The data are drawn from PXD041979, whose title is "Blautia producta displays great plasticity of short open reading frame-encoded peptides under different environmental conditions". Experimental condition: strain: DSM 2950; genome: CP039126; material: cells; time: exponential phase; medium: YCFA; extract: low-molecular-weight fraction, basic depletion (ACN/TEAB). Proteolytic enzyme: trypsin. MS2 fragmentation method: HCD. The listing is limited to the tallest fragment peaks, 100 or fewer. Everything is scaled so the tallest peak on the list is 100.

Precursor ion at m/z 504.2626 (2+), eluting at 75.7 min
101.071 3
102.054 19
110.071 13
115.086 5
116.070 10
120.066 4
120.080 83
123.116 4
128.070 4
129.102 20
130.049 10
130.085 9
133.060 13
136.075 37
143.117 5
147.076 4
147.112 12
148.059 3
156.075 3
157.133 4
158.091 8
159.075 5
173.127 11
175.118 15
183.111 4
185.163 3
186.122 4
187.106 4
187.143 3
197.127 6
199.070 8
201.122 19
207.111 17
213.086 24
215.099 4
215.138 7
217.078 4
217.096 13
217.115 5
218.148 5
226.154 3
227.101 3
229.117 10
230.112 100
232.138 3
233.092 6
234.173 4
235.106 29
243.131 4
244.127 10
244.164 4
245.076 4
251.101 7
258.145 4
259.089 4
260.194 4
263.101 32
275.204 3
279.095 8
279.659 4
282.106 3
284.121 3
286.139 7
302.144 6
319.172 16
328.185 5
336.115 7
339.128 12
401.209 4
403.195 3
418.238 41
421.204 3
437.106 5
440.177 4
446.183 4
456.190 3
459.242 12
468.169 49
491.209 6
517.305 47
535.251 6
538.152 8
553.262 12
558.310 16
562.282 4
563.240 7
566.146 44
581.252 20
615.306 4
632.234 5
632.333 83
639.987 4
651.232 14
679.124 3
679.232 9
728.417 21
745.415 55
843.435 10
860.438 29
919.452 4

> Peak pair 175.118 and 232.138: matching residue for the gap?
gap=57.020; residue=glycine (G); residue mass=57.021

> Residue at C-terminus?
Arginine [R].

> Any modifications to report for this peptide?
None to report.

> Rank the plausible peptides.
FDIDVVSGR
Match confidence: confident

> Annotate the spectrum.
y1 = 175.118, y2 = 232.138, y3 = 319.172, y4 = 418.238, y5 = 517.305, y6 = 632.333, y7 = 745.415, y8 = 860.438, b2 = 263.101, b4 = 491.209, y1-NH3 = 158.091, y3-NH3 = 302.144, y4-NH3 = 401.209, y6-NH3 = 615.306, a2 = 235.106, int VSG = 244.127, int IDV = 328.185, immonium F = 120.080

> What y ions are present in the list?
y1, y2, y3, y4, y5, y6, y7 and y8.

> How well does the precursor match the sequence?
+2.3 ppm, based on a calculated m/z of 504.2615.

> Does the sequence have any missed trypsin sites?
Missed cleavages: none.

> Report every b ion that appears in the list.
b2 and b4.